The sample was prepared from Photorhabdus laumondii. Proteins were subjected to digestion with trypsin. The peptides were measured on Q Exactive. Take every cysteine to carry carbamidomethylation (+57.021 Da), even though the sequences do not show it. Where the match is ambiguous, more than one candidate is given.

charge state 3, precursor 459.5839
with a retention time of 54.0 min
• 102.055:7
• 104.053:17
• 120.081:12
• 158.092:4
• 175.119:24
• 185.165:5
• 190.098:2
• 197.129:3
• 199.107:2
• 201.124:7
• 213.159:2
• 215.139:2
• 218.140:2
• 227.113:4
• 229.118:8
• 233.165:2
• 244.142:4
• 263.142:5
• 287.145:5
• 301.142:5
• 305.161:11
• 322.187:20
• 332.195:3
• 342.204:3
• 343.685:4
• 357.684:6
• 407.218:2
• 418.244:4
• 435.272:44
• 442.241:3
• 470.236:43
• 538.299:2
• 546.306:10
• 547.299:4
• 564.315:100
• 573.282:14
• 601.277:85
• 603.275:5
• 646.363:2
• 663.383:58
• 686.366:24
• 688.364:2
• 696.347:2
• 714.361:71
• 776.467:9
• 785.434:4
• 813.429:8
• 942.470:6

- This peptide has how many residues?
  Its length is 11 residues.

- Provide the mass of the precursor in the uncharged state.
  Neutral mass: 1375.730 Da; formula: (m/z − 1.00728) × 3.

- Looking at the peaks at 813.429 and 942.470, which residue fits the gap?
  The interval measures 129.041 and matches glutamate (E), residue mass 129.043.

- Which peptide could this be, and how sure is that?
  SRPEMLVELFR [99%]

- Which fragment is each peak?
  175.119 y1 +R; 322.187 y2 +F; 435.272 y3 +L; 218.140 y3(2+); 564.315 y4 +E; 663.383 y5 +V; 332.195 y5(2+); 776.467 y6 +L; 244.142 b2 +SR; 470.236 b4 +PE; 601.277 b5 +M; 301.142 b5(2+); 714.361 b6 +L; 357.684 b6(2+); 813.429 b7 +V; 407.218 b7(2+); 942.470 b8 +E; 158.092 y1-NH3; 305.161 y2-NH3; 418.244 y3-NH3; 546.306 y4-H2O; 646.363 y5-NH3; 227.113 b2-NH3; 696.347 b6-H2O; 442.241 a4; 573.282 a5; 686.366 a6; 785.434 a7; 185.165 internal LV-CO; 201.124 internal VE-CO; 213.159 internal LV; 229.118 internal VE; 342.204 internal LVE; 102.055 imm E; 104.053 imm M; 120.081 imm F

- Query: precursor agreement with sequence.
  With a calculated m/z of 459.5833, the error comes to +1.2 ppm.